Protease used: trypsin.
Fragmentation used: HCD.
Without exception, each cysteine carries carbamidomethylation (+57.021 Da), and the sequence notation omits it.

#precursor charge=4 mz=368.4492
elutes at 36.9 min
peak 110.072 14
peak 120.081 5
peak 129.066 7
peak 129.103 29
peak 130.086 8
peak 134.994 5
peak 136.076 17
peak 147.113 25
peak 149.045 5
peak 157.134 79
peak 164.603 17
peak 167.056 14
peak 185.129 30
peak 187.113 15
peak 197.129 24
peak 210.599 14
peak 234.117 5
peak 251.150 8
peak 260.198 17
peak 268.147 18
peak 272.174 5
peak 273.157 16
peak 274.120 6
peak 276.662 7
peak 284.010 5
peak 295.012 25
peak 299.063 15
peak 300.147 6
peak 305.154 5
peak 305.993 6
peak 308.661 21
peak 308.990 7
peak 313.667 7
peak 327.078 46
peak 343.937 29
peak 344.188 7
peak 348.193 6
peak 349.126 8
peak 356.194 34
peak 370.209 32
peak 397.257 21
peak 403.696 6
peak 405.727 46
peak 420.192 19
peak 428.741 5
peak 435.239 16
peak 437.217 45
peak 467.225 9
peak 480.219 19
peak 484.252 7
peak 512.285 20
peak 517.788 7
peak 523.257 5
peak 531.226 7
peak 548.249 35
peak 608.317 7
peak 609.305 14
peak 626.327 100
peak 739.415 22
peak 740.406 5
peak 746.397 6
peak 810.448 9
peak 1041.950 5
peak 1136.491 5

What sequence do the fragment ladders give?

Given a precursor m/z of 368.4492 and a charge of 4+, the neutral mass equals 1469.768 Da.

y ladder from the C-terminus, baseline water + proton = 19.018:
y1 147.113: +128.095 = K
y2 260.198: +113.085 = L/I
y3 397.257: +137.059 = H
y4 512.285: +115.028 = D
y5 626.327: +114.042 = N
y6 739.415: +113.088 = L/I
y7 810.448: +71.033 = A
Subtracting the last y ion from MH+: 660.33 = a gap of unknown composition

b series read N-terminus first; origin at a proton (1.007):
b(n) 273.157: +272.150 = a gap of unknown composition
b(n) 420.192: +147.035 = M(+15.99)
b(n) 548.249: +128.057 = Q

From b 548.249, y 810.448 and the neutral mass: 113.09 = L/I

The steps fix <gap 272.150>M[+15.9949]QLALNDHLK, where a mass stands for residues that they leave open. Any L could be I.

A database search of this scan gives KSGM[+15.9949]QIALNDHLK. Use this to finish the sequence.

272.150 = KSG (calculated 272.148)
Peptide mass: 1469.766 Da (calculated).

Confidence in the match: 99%
Peaks accounted for:
  147.11 y1+
  260.20 y2+
  397.26 y3+
  512.29 y4+
  626.33 y5+
  313.67 y5++
  739.42 y6+
  370.21 y6++
  810.45 y7+
  405.73 y7++
  273.16 b3+
  420.19 b4+
  210.60 b4++
  548.25 b5+
  129.10 y1-H2O+
  130.09 y1-NH3+
  608.32 y5-H2O+
  609.31 y5-NH3+
  305.15 y5-NH3++
  517.79 y9-NH3++
  356.19 b4-CH4SO+
  484.25 b5-CH4SO+
  531.23 b5-NH3+
  157.13 IA-CO internal
  185.13 IA internal
  251.15 HL internal
  480.22 LNDH internal
  110.07 imm(H)